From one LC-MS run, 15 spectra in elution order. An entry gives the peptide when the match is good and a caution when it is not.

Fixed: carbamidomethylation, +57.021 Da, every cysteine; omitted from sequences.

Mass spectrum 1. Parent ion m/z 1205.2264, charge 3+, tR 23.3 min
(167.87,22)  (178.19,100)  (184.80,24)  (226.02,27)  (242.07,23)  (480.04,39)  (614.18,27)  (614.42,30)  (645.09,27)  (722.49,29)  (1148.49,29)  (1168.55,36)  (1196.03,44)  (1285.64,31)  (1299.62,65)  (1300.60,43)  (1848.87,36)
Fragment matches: no ion series assigned
Best hit: no peptide assigned

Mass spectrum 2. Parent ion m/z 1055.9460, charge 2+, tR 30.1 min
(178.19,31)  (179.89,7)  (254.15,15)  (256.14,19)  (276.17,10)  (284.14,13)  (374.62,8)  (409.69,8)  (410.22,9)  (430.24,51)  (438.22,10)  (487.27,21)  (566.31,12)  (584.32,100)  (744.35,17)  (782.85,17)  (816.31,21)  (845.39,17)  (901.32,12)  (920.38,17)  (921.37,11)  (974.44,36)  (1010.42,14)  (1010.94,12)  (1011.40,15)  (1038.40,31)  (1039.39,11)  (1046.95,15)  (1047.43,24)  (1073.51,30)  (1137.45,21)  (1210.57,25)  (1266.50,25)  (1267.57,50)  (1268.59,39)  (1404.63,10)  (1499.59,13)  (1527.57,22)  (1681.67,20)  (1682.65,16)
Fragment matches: b_3-H2O = 254.15, PW-CO internal = 256.14, PW internal = 284.14, y_3 = 430.24, PGPW internal = 438.22, y_4 = 487.27, y_5 = 584.32, y_6 = 744.35, y_13++ = 782.85, y_7 = 845.39, b_8 = 901.32, y_15++ = 920.38, y_8 = 974.44, y_17-H2O++ = 1011.40, b_9 = 1038.40, precursor-H2O++ = 1046.95, precursor-NH3++ = 1047.43, y_9 = 1073.51, b_10 = 1137.45, y_10 = 1210.57, b_11 = 1266.50, y_11 = 1267.57, y_12 = 1404.63, b_13 = 1527.57, b_15 = 1681.67
Best hit: ATVCDCHGHVETCPGPWK (99%)

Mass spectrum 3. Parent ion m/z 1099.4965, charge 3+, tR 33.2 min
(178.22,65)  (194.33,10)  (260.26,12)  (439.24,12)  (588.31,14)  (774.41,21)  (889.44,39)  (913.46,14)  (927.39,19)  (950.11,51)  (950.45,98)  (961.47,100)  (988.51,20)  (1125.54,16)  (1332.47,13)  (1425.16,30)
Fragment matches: y_5 = 588.31, y_7 = 774.41, y_8 = 889.44, y_18++ = 961.47, y_9 = 988.51, y_10 = 1125.54
Best hit: GEFDPGQDTYQHPPKDSSGQHVDVSPTSQR (60%)

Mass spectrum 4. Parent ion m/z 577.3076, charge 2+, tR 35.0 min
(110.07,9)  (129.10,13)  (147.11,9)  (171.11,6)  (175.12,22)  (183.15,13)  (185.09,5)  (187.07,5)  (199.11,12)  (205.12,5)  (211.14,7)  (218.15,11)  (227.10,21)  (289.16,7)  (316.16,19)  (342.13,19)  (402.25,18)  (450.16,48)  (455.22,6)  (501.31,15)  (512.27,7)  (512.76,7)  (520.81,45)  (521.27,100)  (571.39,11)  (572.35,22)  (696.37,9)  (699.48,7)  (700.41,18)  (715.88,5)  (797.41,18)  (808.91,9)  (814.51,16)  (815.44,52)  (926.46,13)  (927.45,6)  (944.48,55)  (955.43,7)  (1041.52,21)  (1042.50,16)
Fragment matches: no ion series assigned
Best hit: unidentified
Part of the spectrum fits: LPEDQAVINR [z=2] - y_1 = 175.12, b_2 = 211.14, y_2 = 289.16, y_3 = 402.25, y_4 = 501.31, y_5 = 572.35, y_6 = 700.41, y_7 = 815.44, y_8 = 944.48

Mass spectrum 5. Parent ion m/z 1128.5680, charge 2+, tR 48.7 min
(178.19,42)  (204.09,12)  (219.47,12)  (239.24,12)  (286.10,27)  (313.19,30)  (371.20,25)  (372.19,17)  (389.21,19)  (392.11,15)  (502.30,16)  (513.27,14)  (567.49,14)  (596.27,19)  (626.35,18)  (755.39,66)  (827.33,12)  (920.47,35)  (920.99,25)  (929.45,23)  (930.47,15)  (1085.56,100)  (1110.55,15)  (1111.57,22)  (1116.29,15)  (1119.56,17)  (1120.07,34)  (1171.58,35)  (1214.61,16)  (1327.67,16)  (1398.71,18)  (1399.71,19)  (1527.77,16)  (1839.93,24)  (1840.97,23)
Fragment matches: b_3-H2O = 286.10, PSK internal = 313.19, y_3-H2O = 371.20, y_3-NH3 = 372.19, y_3 = 389.21, y_4 = 502.30, b_10-NH3++ = 513.27, PSKEAL internal = 626.35, y_14-H2O++ = 755.39, y_17++ = 920.47, b_9 = 929.45, y_10 = 1085.56, precursor-H2O++ = 1119.56, precursor-NH3++ = 1120.07, b_11 = 1171.58, y_11 = 1214.61, y_12 = 1327.67, y_13 = 1398.71, y_13 M+1 = 1399.71, y_14 = 1527.77, y_17 = 1839.93
Best hit: ESSLPSKEALEPSGENVIQNK (90%)

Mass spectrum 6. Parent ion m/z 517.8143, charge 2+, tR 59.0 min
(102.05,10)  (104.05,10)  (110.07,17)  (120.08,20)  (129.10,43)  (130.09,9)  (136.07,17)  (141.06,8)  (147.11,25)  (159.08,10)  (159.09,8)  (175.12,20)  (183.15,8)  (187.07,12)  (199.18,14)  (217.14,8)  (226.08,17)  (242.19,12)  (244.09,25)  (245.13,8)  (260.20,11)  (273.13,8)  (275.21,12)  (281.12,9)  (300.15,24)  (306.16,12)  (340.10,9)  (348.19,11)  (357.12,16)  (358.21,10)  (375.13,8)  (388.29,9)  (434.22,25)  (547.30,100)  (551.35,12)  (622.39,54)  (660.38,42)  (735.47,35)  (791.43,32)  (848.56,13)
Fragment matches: y_1-H2O = 129.10, y_1-NH3 = 130.09, immonium Y = 136.07, y_1 = 147.11, a_2 = 159.08, b_2 = 187.07, y_2 = 275.21, b_3 = 300.15, IAY internal = 348.19, y_3 = 388.29, y_4 = 551.35, y_5 = 622.39, y_6 = 735.47, y_7 = 848.56
Best hit: ADLIAYLKK (99%)

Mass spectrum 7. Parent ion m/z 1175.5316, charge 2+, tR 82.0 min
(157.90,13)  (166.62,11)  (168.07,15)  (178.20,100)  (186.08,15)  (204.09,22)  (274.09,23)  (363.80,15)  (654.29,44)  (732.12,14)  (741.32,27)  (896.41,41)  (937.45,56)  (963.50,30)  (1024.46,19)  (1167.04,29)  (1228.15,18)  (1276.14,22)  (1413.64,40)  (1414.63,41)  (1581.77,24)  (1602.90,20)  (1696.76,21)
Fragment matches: y_5 = 654.29, y_6 = 741.32, b_7 = 896.41, y_8 = 937.45, b_8 = 1024.46, precursor-NH3++ = 1167.04, b_11 = 1413.64, b_11 M+1 = 1414.63, b_14 = 1696.76
Best hit: RGFFICDQPYEPVSPYSCK (90%)

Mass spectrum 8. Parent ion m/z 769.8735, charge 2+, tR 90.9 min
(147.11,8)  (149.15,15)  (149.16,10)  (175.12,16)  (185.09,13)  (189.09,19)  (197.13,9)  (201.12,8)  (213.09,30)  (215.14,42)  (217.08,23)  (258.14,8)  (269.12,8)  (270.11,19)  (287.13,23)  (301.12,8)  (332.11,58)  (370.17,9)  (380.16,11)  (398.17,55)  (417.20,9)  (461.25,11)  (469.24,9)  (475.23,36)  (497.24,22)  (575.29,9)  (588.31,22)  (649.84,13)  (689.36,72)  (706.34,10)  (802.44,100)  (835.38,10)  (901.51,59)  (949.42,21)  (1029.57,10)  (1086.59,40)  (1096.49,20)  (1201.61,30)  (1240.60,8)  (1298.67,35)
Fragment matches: y_1 = 175.12, b_2 = 201.12, y_2-NH3 = 287.13, y_5 = 588.31, y_10 = 1096.49
Best hit: TVIEYSGSNNAVER (55%)
Further peaks fit a co-eluting peptide: SEDLFNEMNWQK [z=2] - y_1 = 147.11, b_2 = 217.08, b_3 = 332.11, y_3 = 461.25, y_4 = 575.29, y_5 = 706.34, y_6 = 835.38, y_7 = 949.42

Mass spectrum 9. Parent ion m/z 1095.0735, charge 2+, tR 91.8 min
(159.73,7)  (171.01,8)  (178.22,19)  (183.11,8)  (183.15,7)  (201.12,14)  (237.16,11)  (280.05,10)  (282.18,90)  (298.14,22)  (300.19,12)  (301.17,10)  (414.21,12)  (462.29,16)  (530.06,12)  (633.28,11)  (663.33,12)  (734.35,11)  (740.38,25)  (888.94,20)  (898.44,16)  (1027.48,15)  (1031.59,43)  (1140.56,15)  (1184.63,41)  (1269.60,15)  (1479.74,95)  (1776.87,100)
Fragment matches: b_2-H2O = 183.11, b_2 = 201.12, b_3-H2O = 282.18, PAE internal = 298.14, b_3 = 300.19, y_6 = 740.38, y_16++ = 888.94, y_8 = 898.44, y_9 = 1027.48, b_10-H2O = 1031.59, y_10 = 1140.56, y_11 = 1269.60, y_13 = 1479.74, y_16 = 1776.87
Best hit: VTVLPAEPIEIEASHADIER (90%)

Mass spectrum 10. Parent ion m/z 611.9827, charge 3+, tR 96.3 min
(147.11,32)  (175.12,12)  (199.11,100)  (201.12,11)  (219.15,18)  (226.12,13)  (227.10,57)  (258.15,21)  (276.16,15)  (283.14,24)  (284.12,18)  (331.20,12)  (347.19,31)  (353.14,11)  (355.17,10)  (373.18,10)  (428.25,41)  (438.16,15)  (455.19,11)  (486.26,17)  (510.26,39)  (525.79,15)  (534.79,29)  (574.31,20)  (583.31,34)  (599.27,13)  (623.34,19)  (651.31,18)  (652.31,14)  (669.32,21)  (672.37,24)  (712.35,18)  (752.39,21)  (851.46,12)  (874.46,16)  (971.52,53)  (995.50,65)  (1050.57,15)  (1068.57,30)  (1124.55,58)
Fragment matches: y_1 = 147.11, b_5-NH3 = 438.16, b_5 = 455.19, y_8++ = 486.26, y_9++ = 534.79, y_10-H2O++ = 574.31, y_10++ = 583.31, b_7 = 669.32, y_5 = 672.37, y_7 = 874.46, y_8 = 971.52, y_9-H2O = 1050.57, y_9 = 1068.57
Best hit: DGPNALTPPPTTPEWIK (90%)

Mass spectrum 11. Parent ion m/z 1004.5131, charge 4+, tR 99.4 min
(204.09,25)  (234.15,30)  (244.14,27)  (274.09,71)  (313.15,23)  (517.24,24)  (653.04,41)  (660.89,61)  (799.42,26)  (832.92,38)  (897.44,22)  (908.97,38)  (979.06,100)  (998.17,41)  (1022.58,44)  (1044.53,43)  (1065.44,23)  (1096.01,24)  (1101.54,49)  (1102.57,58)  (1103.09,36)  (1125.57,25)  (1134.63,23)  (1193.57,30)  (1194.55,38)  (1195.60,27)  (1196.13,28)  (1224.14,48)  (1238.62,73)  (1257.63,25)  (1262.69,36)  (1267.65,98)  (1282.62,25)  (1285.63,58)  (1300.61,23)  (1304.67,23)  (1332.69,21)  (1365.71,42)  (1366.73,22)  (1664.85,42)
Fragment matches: y_18+++ = 653.04, y_12++ = 660.89, b_18-H2O++ = 832.92, b_9 = 897.44, y_18++ = 979.06, y_19++ = 1022.58, b_10 = 1044.53, b_11 = 1101.54, y_23++ = 1224.14, a_13 = 1257.63, y_24++ = 1267.65, b_13 = 1285.63, y_26++ = 1365.71
Best hit: RGPLSQNGSFGPSPVSGGECSPPLTVEPPVRPLSATLNR (60%)

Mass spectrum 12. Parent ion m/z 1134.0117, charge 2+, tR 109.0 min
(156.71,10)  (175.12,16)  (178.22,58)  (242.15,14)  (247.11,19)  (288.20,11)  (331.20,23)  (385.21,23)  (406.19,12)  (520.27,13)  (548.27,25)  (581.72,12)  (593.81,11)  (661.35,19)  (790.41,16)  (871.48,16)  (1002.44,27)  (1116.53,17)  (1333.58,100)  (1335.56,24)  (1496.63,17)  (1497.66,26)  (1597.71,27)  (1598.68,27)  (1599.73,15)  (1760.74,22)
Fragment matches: no ion series assigned
Best hit: unknown

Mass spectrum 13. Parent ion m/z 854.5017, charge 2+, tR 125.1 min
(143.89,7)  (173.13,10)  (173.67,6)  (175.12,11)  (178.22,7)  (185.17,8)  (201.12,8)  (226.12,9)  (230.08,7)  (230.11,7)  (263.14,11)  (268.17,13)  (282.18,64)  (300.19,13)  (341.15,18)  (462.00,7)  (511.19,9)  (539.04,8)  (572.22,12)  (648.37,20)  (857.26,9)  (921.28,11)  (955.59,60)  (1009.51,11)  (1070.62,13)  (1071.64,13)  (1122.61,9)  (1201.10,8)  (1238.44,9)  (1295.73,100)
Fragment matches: a_2 = 173.13, y_1 = 175.12, b_2 = 201.12, PQ internal = 226.12, b_3-H2O = 282.18, b_3 = 300.19, PQD internal = 341.15, y_12++ = 648.37, y_9 = 955.59, y_10 = 1070.62, y_12 = 1295.73
Best hit: LSVIPQDPVLLSGTIR (90%)

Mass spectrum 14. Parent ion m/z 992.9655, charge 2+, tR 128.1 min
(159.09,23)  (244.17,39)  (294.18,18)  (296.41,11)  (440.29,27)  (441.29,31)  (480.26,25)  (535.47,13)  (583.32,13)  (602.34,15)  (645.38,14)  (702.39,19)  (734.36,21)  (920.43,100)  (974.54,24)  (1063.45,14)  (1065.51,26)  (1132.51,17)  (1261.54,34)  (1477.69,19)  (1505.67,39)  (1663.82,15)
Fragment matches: immonium W = 159.09, y_2 = 294.18, y_3 = 480.26, b_6 = 734.36, b_8 = 920.43, y_8 = 1065.51, b_10 = 1132.51, b_11 = 1261.54, b_13 = 1505.67
Best hit: MREFGIADPDEIMWFK (90%)

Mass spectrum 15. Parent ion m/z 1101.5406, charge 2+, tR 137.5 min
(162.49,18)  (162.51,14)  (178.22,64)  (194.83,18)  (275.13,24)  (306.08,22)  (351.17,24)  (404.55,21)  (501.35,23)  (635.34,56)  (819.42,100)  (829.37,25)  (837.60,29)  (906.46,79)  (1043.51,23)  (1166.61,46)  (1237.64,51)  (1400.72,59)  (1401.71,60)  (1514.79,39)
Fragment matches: y_5 = 635.34, y_7 = 819.42, y_8 = 906.46, y_10 = 1166.61, y_11 = 1237.64, y_12 = 1400.72
Best hit: LCQSEALYAFLSPSPDYLK (90%)

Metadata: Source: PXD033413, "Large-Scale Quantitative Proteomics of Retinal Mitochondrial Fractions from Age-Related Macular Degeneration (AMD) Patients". The sample analysed here came from Homo sapiens. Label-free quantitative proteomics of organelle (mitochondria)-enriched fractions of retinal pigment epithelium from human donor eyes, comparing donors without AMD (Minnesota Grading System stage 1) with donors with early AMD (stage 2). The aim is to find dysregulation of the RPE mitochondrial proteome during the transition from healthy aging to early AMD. Protease for the digest: trypsin. MS instrument: Orbitrap Fusion Lumos.